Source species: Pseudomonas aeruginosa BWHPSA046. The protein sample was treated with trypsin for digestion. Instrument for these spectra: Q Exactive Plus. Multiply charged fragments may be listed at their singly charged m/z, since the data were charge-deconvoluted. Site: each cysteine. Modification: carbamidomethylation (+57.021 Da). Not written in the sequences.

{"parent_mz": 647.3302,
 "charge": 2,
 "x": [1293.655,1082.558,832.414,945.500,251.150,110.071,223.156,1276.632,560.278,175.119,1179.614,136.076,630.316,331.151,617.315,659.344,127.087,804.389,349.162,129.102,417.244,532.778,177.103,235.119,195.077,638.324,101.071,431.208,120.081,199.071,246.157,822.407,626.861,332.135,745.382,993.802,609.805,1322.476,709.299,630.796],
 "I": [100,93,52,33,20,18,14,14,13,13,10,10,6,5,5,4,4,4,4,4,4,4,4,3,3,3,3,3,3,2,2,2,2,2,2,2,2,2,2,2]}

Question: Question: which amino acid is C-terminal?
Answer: Arginine, symbol R.

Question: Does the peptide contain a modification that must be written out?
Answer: No, none to report.

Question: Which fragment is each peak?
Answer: 101.071 immonium Q | 110.071 immonium H | 175.119 y1 | 195.077 b2-NH3 | 223.156 internal HL-CO | 235.119 internal PH | 251.150 internal HL | 331.151 b3-H2O | 332.135 b3-NH3 | 349.162 b3 | 417.244 y3 | 532.778 y9-H2O++ | 560.278 b10++ | 638.324 precursor-H2O++ | 745.382 y6 | 832.414 y7 | 945.500 y8 | 1082.558 y9 | 1179.614 y10 | 1293.655 precursor

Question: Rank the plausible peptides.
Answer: NPHLSQAEIER (0.99)

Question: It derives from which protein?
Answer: Agmatine deiminase (aguA, Q9I6J9), residues 181 to 191.